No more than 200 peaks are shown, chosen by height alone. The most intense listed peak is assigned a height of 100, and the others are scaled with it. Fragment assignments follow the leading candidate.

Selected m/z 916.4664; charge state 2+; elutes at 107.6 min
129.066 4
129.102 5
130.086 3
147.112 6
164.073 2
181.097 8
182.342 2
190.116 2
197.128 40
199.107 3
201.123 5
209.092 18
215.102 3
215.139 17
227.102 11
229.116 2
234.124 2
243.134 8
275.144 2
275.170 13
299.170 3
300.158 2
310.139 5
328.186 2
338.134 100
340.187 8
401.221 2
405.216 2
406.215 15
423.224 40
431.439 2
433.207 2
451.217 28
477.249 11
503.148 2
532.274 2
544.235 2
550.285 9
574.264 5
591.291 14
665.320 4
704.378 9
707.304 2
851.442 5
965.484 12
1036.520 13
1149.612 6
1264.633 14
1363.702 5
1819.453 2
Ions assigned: int GA at 129.066 | y1-H2O at 129.102 | y1-NH3 at 130.086 | y1 at 147.112 | a2 at 199.107 | y2-NH3 at 201.123 | b2-H2O at 209.092 | int VD at 215.102 | int EI-CO at 215.139 | b2 at 227.102 | int DL at 229.116 | int EI at 243.134 | y3 at 275.170 | int LAN at 299.170 | int IVD at 328.186 | b3-H2O at 338.134 | int PEI at 340.187 | y4 at 406.215 | b4-H2O at 451.217 | y5 at 477.249 | b5-H2O at 550.285 | y6-NH3 at 574.264 | y6 at 591.291 | b6-H2O at 665.320 | y7 at 704.378 | y8 at 851.442 | y9 at 965.484 | y10 at 1036.520 | y11 at 1149.612 | y12 at 1264.633 | y13 at 1363.702
Leading candidate: EPEIVDLANFLNAMGAK (99%)
Modifications: none
Theoretical neutral mass: 1830.9186 Da
Precursor mass error: -0.2 ppm
Intensity explained: 75%
Cleavages seen: 13 of 16
Protein match: UDP-N-acetylglucosamine 1-carboxyvinyltransferase (murA, A0A0B6AJU0)
Position in protein: 190-206
Species: Priestia megaterium
Stretches of unproven order: E1-P2, E3-I4, G15-A16

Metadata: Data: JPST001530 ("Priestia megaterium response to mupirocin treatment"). Organism(s): Priestia megaterium NBRC 15308 = ATCC 14581. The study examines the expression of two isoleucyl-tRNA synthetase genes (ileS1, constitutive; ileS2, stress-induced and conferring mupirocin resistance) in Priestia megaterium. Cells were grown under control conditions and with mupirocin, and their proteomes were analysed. The proteins were cleaved with trypsin. Source instrument: Q Exactive.